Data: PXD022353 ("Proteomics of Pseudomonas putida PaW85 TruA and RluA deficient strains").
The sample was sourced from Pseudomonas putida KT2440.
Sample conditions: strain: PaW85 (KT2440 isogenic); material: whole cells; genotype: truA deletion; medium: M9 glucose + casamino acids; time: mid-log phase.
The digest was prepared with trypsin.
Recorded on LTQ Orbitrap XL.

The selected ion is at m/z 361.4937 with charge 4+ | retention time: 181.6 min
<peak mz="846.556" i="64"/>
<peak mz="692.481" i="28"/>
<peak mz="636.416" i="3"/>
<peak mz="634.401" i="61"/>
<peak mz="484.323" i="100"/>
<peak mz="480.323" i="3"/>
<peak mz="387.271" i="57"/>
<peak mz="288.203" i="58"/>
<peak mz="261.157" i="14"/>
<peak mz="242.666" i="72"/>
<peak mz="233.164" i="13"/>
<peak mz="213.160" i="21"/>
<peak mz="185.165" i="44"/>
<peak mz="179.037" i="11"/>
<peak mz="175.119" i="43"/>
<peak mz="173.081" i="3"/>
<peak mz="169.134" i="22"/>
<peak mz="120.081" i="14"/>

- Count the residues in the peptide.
  It contains 13 residues.

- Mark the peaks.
  y1 175.119
y2 288.203
y3 387.271
y4 484.323
y4^2 242.666
b2 213.160
b6 692.481
b8 846.556
b9^2 480.323
b4-NH3^2 233.164
a2 185.165

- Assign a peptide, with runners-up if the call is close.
  LVLRPLPGLPVIR [98%]